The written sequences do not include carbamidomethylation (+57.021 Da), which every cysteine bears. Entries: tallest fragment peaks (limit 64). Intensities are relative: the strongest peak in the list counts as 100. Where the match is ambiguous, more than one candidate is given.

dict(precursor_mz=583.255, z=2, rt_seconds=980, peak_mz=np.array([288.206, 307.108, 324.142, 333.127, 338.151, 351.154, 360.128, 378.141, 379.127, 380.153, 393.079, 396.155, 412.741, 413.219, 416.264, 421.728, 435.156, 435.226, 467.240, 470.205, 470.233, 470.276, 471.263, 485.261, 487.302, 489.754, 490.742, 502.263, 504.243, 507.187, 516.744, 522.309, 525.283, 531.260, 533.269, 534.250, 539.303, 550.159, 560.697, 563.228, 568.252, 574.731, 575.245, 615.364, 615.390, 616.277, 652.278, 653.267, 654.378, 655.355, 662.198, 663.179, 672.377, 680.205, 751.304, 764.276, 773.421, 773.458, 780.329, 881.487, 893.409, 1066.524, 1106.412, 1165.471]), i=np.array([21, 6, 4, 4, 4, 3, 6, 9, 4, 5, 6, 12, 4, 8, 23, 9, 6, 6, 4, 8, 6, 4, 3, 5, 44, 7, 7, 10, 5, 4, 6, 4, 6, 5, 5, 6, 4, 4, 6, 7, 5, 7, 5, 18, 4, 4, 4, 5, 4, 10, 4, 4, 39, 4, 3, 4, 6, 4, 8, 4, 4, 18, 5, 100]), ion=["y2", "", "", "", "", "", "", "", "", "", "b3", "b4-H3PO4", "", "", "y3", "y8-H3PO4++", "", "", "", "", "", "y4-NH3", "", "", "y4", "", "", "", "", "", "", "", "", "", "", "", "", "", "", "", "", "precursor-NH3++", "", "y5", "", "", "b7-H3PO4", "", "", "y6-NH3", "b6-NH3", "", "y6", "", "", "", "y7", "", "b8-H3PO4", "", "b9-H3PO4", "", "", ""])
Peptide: (pyro)-QNS(ph)TGQAQIR
Confidence: almost certain
Modified residues: cyclisation to pyroglutamate on the N-terminus and phosphorylation on S3
Formula: C43H73N16O20P
Theoretical neutral mass: 1164.4925 Da
Share of listed intensity explained: 38%
Protein match: Ras GTPase-activating protein nGAP (RASAL2, Q9UJF2)
Residues: 862-871
Protein's organism: Homo sapiens
Precursor neutral mass: 1164.495 Da
Order taken from the database: Q1-S3, I9-R10

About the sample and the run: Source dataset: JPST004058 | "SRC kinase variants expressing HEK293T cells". Organism(s): Homo sapiens. Recorded for this sample: strain: HEK293T; material: cell lysate; extract: TiO2 phosphopeptide enrichment. Proteolysis: trypsin.